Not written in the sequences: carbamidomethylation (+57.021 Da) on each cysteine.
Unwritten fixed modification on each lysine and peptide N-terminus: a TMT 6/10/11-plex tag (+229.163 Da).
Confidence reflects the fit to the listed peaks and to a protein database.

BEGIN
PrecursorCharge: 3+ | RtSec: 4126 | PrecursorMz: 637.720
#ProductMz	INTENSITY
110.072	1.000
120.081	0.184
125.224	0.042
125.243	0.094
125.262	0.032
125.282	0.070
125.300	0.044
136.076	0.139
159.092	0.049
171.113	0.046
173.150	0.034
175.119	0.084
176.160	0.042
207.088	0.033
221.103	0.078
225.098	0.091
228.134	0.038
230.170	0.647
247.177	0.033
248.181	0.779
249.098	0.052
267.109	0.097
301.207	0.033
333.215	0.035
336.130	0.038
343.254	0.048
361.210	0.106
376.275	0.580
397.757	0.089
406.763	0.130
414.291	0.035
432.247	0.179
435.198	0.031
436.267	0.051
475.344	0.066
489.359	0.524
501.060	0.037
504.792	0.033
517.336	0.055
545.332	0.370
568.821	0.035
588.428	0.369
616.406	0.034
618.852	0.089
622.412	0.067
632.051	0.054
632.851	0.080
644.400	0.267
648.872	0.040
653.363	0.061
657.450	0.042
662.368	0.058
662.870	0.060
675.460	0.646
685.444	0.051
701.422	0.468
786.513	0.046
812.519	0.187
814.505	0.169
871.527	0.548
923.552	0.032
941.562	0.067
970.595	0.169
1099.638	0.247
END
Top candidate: MALVGLGVEHSVLK (prob. 0.99)
Modified residues: only the fixed ones
Cleavages seen: 13 of 13
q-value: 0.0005
Protein match: Cytochrome b-c1 complex subunit 2, mitochondrial (uqcrc2b, A0A8C4YZ95)
Position in protein: 216-229
Species: Gadus morhua
Order not shown by the fragments: none
Fragment matches: 110.072 = immonium H | 230.170 = whole tag | 675.460 = y(4) | 376.275 = y(1) | 871.527 = b(7) | 489.359 = y(2) | 701.422 = b(5) | 545.332 = b(3) | 588.428 = y(3) | 644.400 = b(4) | 1099.638 = b(9) | 812.519 = y(5) | 432.247 = b(2) | 814.505 = b(6) | 970.595 = b(8) | 406.763 = y(5)^2+ | 361.210 = b(1) | 267.109 = internal EH | 225.098 = internal HS | 618.852 = b(10)^2+ | 397.757 = y(5)-18^2+ | 941.562 = y(6) | 653.363 = b(11)-18^2+ | 662.870 = b(11)^2+ isotope | 662.368 = b(11)^2+ | 517.336 = a(3) | 632.051 = prec-17^3+ | 249.098 = internal EH-18 | 171.113 = internal GL | 786.513 = a(6) | 657.450 = y(4)-18 | 228.134 = internal GLG | 333.215 = a(1) | 616.406 = a(4) | 207.088 = internal HS-18 | 923.552 = y(6)-18

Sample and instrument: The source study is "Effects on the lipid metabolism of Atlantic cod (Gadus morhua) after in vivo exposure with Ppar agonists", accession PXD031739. The analysed material came from Gadus morhua. Juvenile male Atlantic cod were injected with the Ppar agonists WY-14,643 or GW501516 at low and high dose, or with solvent control. Liver proteomics with TMT 10-plex labelling was used to study effects on lipid metabolism. The sample was digested using trypsin. Run on Q Exactive, fragmented with HCD.